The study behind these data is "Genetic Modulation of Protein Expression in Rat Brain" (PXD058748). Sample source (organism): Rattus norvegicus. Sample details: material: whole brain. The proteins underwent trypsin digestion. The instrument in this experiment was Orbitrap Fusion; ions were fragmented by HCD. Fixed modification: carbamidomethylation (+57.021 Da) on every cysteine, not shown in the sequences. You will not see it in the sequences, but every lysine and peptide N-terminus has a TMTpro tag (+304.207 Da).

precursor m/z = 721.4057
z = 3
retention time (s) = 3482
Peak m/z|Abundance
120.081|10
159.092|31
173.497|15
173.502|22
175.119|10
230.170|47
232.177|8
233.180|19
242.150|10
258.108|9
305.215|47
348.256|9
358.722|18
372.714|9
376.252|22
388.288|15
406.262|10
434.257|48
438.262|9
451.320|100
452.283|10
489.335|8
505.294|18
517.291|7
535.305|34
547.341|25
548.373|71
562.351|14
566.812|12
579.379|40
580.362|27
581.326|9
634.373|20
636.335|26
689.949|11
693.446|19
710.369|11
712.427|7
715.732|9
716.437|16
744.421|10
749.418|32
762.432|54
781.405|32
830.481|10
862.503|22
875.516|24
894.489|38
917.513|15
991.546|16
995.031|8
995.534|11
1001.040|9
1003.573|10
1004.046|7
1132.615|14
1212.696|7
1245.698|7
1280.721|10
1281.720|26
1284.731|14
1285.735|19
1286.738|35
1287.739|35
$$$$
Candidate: ELSQLQELSNHQK - firm, 99%
Molecular formula: C81[13C]14H158N22[15N]4O30; Bonds covered: 12 of 12; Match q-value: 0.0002; From protein: Kinesin heavy chain isoform 5C (Kif5c, P56536); Position in protein: 531-543
What each peak is: 451.320 y(1); 762.432 b(4); 434.257 b(1); 305.215 intact tag; 579.379 y(2); 547.341 b(2); 875.516 b(5); 634.373 b(3); 358.722 y(3)(2+); 716.437 y(3); 917.513 y(5); 562.351 y(2)-17; 1132.615 b(7); 1003.573 b(6); 406.262 a(1); 744.421 b(4)-18; 830.481 y(4); 715.732 parent-17(3+); 1245.698 b(8)